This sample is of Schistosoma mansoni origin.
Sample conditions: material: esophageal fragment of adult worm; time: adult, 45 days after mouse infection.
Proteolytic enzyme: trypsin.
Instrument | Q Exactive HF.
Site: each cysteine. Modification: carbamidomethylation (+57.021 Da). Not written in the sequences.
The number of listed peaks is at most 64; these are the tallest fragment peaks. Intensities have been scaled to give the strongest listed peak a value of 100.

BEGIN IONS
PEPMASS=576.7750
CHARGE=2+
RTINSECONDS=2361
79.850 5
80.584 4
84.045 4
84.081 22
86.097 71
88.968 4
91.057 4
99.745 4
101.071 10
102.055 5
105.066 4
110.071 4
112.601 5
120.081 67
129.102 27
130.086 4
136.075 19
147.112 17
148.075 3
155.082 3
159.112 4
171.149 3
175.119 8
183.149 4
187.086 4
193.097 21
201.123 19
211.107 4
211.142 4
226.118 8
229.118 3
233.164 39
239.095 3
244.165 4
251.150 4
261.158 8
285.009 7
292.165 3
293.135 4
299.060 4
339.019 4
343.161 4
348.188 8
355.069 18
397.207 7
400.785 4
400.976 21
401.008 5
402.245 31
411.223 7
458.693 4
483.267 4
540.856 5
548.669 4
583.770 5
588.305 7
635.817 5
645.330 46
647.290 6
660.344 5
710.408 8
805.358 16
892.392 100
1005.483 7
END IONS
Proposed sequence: FLSCGADGGLR (confidence 0.99)
Formula: C48H77N15O16S
Monoisotopic mass: 1151.5393 Da
Cleavages seen: 7 of 10
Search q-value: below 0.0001
Observed mass: 1151.535 Da
Ions assigned:
y9: 892.392
imm L/I: 86.097
imm F: 120.081
y7: 645.330
a2: 233.164
y4: 402.245
int LS: 201.123
y8: 805.358
y1: 175.119
b2: 261.158
b3: 348.188
y10: 1005.483
y6: 588.305
int DGGL: 343.161